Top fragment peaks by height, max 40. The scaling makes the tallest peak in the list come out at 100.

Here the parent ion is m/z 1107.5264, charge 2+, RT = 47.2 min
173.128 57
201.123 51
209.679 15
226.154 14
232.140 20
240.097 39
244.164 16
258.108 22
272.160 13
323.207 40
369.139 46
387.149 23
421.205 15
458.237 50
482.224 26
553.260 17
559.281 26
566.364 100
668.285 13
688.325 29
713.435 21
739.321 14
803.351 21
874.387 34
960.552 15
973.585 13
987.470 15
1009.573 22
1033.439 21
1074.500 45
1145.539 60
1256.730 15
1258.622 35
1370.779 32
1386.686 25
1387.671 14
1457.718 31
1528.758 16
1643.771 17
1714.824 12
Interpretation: EQELADAAQLASLADETPEGR [99%]
Formula: C91H148N26O38; Calculated monoisotopic mass: 2213.0448 Da; Precursor error: -3.0 ppm; Matched intensity: 68%; Backbone bonds with an ion: 17 of 20; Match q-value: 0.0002; Measured neutral mass: 2213.038 Da; Order taken from the database: E1-Q2, P18-E19, G20-R21
Peak assignments: internal SL-CO at 173.13, internal SL at 201.12, y2 at 232.14, b2-H2O at 240.10, b2 at 258.11, internal LAS at 272.16, b3-H2O at 369.14, b3 at 387.15, y4 at 458.24, b4-H2O at 482.22, b5-H2O at 553.26, y5 at 559.28, b6-H2O at 668.29, y6 at 688.33, b7-H2O at 739.32, y7 at 803.35, y8 at 874.39, y9 at 987.47, y10 at 1074.50, y11 at 1145.54, y12 at 1258.62, y13 at 1386.69, y14 at 1457.72, y15 at 1528.76, y16 at 1643.77, y17 at 1714.82

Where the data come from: Digest: trypsin. Which instrument? Q Exactive HF.